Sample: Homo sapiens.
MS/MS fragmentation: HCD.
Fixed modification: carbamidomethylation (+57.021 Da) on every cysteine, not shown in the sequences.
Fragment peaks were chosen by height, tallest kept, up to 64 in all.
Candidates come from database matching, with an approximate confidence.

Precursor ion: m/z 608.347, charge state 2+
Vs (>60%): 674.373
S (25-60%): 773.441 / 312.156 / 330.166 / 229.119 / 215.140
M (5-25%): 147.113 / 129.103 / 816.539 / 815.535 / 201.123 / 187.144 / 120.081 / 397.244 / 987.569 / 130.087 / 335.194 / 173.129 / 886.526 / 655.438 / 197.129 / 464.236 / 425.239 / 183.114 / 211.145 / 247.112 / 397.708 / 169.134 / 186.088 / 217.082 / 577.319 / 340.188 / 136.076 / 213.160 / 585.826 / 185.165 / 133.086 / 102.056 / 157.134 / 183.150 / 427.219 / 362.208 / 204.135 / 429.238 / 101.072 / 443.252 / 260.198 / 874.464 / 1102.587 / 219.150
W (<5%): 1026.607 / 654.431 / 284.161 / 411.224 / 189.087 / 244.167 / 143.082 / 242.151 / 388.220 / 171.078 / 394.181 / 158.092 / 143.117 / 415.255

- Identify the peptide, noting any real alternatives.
  - LDTIVPLESTK - confident, 99%

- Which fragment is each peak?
  102.056 is Imm-E; 129.103 is y1-H2O; 130.087 is y1-NH3; 147.113 is y1; 169.134 is internal VP-CO; 171.078 is internal ST-H2O; 183.150 is internal PL-CO; 185.165 is internal IV-CO; 187.144 is internal TI-CO; 189.087 is internal ST; 197.129 is internal VP; 201.123 is a2; 211.145 is internal PL; 213.160 is internal IV; 215.140 is internal TI; 217.082 is internal DT; 229.119 is b2; 312.156 is b3-H2O; 330.166 is b3; 335.194 is y3; 340.188 is internal PLE; 415.255 is a4; 425.239 is b4-H2O; 427.219 is internal PLES; 429.238 is internal DTIV; 443.252 is b4; 464.236 is y4; 577.319 is y5; 674.373 is y6; 773.441 is y7; 886.526 is y8; 987.569 is y9